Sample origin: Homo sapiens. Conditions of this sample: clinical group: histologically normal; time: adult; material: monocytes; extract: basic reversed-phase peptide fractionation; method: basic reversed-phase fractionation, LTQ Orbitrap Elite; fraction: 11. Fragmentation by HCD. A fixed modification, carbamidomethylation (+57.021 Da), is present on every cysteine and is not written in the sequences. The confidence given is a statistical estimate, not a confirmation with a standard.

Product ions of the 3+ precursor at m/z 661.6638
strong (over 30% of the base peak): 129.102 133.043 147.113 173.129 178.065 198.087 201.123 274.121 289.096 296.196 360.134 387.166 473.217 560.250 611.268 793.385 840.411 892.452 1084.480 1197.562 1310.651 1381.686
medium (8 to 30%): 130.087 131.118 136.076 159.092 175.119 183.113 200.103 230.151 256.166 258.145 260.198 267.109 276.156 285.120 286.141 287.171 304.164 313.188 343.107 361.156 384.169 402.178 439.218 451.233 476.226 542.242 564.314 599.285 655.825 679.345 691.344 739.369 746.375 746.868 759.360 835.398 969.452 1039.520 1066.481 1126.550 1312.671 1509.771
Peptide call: ISLCQAILDETKGDYEK
Certainty: very high
Modified residues: only the fixed ones | Formula: C85H139N21O31S | Protein match: Annexin A1 (ANXA1, P04083) | Residues: 321-337
Fragment assignments: a2 (173.129); CQA internal (360.134); y10 (1197.562); CQ internal (289.096); b2 (201.123); y9 (1084.480); y1 (147.113); imm(C(cam)) (133.043); y11 (1310.651); y1-18 (129.102); y12 (1381.686); y5 (611.268); y7 (840.411); b3-18 (296.196); LCQA internal (473.217); LC internal (274.121); LCQ internal (402.178); TKG internal (287.171); y3 (439.218); y8 (969.452); b2-18 (183.113); y10(2+) (599.285); b10-17 (1126.550); y14(2+) (835.398); y11(2+) (655.825); y12(2+) (691.344); y13-17(2+) (746.868); y2 (276.156); QAI internal (313.188); y1-17 (130.087); SLC internal (361.156); QA internal (200.103); y6 (739.369); imm(Y) (136.076); y9-18 (1066.481); y13-18(2+) (746.375); y2-18 (258.145); TK internal (230.151); y8-18(2+) (476.226)